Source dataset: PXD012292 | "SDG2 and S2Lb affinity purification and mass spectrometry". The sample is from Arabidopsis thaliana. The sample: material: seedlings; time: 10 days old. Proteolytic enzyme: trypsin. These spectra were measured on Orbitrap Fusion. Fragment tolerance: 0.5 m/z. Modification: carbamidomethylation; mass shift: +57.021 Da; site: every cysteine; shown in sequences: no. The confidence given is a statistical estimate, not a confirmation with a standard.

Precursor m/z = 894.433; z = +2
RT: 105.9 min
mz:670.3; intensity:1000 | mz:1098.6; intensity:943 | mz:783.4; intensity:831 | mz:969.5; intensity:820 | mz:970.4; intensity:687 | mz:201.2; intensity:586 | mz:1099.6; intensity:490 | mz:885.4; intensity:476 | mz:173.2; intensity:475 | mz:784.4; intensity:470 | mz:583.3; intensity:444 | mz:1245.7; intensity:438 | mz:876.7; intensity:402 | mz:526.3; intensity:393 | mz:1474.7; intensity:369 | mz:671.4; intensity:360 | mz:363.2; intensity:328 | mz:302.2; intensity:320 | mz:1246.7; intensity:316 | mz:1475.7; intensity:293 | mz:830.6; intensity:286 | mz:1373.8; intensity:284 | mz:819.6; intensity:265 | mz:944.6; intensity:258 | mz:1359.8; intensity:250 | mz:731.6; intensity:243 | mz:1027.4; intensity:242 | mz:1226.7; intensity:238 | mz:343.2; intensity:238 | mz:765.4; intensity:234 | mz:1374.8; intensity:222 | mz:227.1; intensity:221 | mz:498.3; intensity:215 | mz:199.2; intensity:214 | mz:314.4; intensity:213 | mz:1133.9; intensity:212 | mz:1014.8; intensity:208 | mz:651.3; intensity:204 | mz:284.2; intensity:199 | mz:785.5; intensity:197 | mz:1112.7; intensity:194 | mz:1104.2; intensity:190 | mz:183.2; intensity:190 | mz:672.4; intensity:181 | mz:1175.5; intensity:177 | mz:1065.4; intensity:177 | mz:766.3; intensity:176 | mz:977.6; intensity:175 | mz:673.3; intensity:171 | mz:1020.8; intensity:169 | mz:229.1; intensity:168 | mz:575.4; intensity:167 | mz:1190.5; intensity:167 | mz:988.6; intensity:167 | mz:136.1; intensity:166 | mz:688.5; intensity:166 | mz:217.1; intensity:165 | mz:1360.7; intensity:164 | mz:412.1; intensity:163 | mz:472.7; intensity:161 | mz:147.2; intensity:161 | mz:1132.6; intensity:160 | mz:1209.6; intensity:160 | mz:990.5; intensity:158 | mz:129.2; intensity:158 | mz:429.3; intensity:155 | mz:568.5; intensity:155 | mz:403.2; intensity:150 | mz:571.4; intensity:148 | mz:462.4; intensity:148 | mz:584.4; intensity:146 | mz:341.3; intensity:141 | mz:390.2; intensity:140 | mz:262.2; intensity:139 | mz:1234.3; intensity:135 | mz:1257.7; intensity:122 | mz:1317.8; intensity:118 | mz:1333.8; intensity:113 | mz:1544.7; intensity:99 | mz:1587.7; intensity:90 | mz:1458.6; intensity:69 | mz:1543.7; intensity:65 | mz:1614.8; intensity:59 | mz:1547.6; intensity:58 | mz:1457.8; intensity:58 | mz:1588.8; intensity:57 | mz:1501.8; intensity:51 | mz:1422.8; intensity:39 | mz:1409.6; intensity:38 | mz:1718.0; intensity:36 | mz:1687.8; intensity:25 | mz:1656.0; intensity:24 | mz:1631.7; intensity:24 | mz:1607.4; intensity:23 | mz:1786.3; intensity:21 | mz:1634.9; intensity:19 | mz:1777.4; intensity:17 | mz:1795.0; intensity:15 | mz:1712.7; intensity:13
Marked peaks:
262.2 → y2
363.2 → y3
526.3 → y4
583.3 → y5
670.3 → y6
783.4 → y7
969.5 → y8
1098.6 → y9
1245.7 → y10
1359.8 → y11
1474.7 → y12
1587.7 → y13
201.2 → b2
314.4 → b3
429.3 → b4
819.6 → b7
765.4 → y7-H2O
1457.8 → y12-NH3
183.2 → b2-H2O
988.6 → b8-NH3
173.2 → a2
885.4 → parent-H2O++
136.1 → imm. Y
584.4 → y5 13C
671.4 → y6 13C
784.4 → y7 13C
1099.6 → y9 13C
1246.7 → y10 13C
1360.7 → y11 13C
1475.7 → y12 13C
1588.8 → y13 13C
Sequence: SLLDNFEWLSGYTSR
Confidence in the match: 99%
Modifications: none
Chemical formula: C81H118N20O26
Monoisotopic mass: 1786.8526 Da
Matched intensity: 51%
Cleavages seen: 12 of 14
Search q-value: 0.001
Neutral mass: 1786.851 Da
Specificity: one end was not made by the enzyme
Residues whose order the peaks leave open: S1-L2, S14-R15